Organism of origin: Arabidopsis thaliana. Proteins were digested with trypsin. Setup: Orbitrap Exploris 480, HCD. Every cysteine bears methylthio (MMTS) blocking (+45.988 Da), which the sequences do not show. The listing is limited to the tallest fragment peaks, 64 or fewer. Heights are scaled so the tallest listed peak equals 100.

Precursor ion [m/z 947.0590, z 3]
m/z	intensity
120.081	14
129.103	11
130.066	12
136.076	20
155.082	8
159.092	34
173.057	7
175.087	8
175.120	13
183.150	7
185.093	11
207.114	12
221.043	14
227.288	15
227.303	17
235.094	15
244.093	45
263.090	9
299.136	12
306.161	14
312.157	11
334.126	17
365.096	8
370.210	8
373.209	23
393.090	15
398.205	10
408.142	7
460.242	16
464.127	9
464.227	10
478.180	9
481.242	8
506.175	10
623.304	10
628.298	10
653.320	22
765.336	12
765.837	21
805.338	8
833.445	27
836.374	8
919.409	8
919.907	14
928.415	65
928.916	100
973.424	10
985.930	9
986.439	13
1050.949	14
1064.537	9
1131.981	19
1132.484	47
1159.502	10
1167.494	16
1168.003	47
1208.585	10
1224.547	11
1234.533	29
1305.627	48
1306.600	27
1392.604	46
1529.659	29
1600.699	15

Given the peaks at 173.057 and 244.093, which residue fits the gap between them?
The two peaks differ by 71.036; this matches alanine (A), residue mass 71.037.

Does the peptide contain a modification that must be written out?
None to report.

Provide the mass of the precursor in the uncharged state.
2838.155 Da, calculated as (m/z − 1.00728) × 3.

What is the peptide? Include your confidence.
GDACLAYEDPSAAHSAGGFFNNYEMR (99%)

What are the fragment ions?
y17^2+ M+1: 928.916
y17^2+: 928.415
y20^2+ M+1: 1132.484
y12: 1392.604
b3: 244.093
y10: 1234.533
y13: 1529.659
y13^2+ M+1: 765.837
imm. Y: 136.076
y20^2+: 1131.981
int ACL: 334.126
y21^2+: 1167.494
y14: 1600.699
b4: 393.090
imm. F: 120.081
y2: 306.161
y17-17^2+: 919.907
y18^2+ M+1: 986.439
y1: 175.120
y13^2+: 765.336
int PSAAH: 464.227
b5: 506.175
y7: 973.424
y9-18: 1159.502
y18^2+: 985.930
a5: 478.180
y15^2+: 836.374
a4: 365.096
y17-18^2+: 919.409
int YED: 408.142
b2: 173.057

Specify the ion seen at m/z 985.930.
m/z 985.930 represents y18^2+, namely the last 18 residues (DPSAAHSAGGFFNNYEMR), charge 2+.